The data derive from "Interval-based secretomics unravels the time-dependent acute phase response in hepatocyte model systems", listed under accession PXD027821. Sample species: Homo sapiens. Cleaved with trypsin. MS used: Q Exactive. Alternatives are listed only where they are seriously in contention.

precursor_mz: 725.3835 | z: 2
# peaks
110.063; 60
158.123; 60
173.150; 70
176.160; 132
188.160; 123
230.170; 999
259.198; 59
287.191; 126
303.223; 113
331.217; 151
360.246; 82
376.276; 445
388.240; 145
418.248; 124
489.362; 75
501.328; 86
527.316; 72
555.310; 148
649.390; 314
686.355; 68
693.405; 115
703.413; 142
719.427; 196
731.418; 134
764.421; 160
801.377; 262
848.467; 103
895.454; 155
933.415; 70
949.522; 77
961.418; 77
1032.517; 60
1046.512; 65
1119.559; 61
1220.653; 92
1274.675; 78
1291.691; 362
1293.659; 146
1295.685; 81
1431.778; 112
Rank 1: [+229.1629]-TSHMDC[+57.0215]IK[+229.1629]
Confidence: 99%
Mods: a TMT 6/10/11-plex tag on the N-terminus, carbamidomethylation on C6 and a TMT 6/10/11-plex tag on K8 | Explained intensity: 56% | Bond coverage: 7 of 7 | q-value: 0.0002 | From protein: Serotransferrin (TF, Q29443) | Position in protein: 61-68
Fragment annotation: intact tag (230.170); y1 (376.276); y3 (649.390); b5 (801.377); y4 (764.421); y5 (895.454); b1 (331.217); b3 (555.310); b2 (418.248); a1 (303.223); b6 (961.418); y2 (489.362); a3 (527.316); a6 (933.415); b4 (686.355); y7 (1119.559); y6 (1032.517)